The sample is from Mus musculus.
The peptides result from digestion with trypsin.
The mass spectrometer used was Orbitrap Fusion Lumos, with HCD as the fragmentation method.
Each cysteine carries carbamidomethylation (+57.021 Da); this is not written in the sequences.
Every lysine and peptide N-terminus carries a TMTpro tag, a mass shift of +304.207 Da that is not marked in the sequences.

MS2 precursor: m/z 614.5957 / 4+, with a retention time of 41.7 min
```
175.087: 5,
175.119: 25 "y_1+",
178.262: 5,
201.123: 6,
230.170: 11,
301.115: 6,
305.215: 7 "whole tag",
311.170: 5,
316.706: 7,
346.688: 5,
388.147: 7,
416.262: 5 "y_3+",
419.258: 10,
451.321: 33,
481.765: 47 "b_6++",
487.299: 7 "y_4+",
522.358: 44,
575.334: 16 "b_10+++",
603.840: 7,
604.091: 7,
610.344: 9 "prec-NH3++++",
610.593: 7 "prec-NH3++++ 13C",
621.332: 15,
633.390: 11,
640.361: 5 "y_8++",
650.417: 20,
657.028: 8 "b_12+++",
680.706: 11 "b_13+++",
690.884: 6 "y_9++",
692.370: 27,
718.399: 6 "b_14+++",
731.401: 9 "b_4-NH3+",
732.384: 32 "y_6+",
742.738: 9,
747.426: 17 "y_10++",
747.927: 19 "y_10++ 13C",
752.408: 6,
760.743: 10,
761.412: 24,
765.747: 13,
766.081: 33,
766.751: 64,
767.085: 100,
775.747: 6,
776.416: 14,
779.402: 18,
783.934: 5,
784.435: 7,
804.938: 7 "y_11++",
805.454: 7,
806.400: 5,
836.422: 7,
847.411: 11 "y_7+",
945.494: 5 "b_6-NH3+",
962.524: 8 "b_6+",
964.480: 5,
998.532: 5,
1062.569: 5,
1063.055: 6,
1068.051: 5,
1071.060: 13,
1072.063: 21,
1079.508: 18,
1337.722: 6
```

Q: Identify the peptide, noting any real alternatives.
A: RETGVDLTKDNMALQR (99%)